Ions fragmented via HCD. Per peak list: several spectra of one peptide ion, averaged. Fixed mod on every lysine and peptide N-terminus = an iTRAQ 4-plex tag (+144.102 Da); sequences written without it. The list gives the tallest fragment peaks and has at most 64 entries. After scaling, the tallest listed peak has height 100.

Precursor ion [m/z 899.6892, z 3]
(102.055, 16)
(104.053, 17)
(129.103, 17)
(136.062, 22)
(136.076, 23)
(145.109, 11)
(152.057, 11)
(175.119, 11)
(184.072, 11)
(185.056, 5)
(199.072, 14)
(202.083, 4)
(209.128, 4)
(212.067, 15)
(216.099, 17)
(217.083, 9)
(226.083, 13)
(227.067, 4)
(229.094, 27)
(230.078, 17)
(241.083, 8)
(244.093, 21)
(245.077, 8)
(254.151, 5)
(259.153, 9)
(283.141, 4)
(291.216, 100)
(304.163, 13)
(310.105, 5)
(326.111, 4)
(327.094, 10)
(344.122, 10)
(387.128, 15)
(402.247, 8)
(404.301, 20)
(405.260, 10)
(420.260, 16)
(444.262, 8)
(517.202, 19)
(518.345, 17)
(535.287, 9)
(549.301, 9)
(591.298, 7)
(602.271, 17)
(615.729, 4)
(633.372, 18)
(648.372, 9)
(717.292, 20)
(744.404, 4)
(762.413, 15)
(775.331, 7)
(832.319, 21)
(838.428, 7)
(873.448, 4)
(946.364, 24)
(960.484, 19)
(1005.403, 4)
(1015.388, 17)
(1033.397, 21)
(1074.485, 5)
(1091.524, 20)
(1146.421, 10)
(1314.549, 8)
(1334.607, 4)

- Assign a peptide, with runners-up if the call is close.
  NNNDDDNSMTNEMS(ph)EEDNIK
Probability correct: 99%

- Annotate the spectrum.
  291.216 = y_1; 229.094 = NN internal; 946.364 = b_7; 1033.397 = b_8; 244.093 = NE internal; 832.319 = b_6; 1091.524 = y_8-H3PO4; 717.292 = b_5; 404.301 = y_2; 960.484 = y_7-H3PO4; 633.372 = y_4; 602.271 = b_4; 104.053 = Imm-M; 518.345 = y_3; 1015.388 = b_8-H2O; 230.078 = ND internal; 216.099 = TN internal; 102.055 = Imm-E; 762.413 = y_5; 226.083 = NE-H2O internal; 145.109 = cleaved tag; 184.072 = NS-H2O internal; 344.122 = NND internal; 1146.421 = b_9-H2O; 259.153 = b_1; 217.083 = ED-CO internal; 245.077 = ED internal; 1005.403 = a_8; 1334.607 = y_10-H3PO4; 202.083 = NS internal; 873.448 = y_6-H2O; 744.404 = y_5-H2O; 227.067 = ED-H2O internal